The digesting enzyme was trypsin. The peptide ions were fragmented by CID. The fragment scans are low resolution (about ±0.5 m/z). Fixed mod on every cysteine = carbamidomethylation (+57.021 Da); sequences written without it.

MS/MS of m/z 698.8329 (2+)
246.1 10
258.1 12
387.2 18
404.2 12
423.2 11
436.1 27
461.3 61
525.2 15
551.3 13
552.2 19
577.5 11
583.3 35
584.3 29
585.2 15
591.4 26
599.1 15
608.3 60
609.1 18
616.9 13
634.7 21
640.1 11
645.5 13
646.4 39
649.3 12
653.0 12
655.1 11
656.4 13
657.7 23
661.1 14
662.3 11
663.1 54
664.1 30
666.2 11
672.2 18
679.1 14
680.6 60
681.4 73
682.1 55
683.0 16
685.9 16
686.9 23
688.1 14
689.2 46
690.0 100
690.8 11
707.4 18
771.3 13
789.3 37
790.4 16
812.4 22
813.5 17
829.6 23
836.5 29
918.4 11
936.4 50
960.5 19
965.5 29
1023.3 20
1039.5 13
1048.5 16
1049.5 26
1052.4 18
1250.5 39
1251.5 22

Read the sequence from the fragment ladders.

The precursor ion at m/z 698.8329 carries charge 2+, so its neutral mass is 1395.651 Da.

y ladder, read from the C-terminal end, beginning with water plus a proton (19.018):
y2 246.1: +227.1 = a mass that would fit A + R, or K/Q + V, or L/I + N
y4 461.3: +215.2 = a mass that would fit K/Q + S, or N + T
y5 608.3: +147.0 = F
y6 707.4: +99.1 = V
y7 836.5: +129.1 = E
y8 965.5: +129.0 = E
y9 1052.4: +86.9 = S
Going from the last y ion to the whole peptide (MH+): 344.3 = residues left unassigned

The b-ion series, read from the N-terminus, with a start of 1.007 (one proton):
b? 789.3: +788.3 = residues left unassigned
b? 936.4: +147.1 = F
b? 1023.3: +86.9 = S
b? 1250.5: +227.2 = a mass that would fit A + R, or K/Q + V, or L/I + N
Taking water and the last b ion from MH+ leaves 128.1 = K/Q

From b 1023.3, y 246.1 and the neutral mass: 128.3 = K/Q
From b 1250.5, y 246.1 and the neutral mass: 98.9 = V

These singly charged ions give only part of the sequence: [344.3]SEEVFS(K/Q)V(K/Q).

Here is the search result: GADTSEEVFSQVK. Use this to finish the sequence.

- GADT: calculated 344.133, observed 344.3
The whole peptide comes to 1395.652 Da, against 1395.651 measured.

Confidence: 99%
Fragment annotation:
246.1	y2
404.2	a5
461.3	y4
577.5	y10^2+
608.3	y5
609.1	y5 isotope
672.2	b7-H2O
690.0	precursor-H2O^2+
707.4	y6
771.3	b8-H2O
789.3	b8
790.4	b8 isotope
836.5	y7
918.4	b9-H2O
936.4	b9
965.5	y8
1023.3	b10
1052.4	y9
1250.5	b12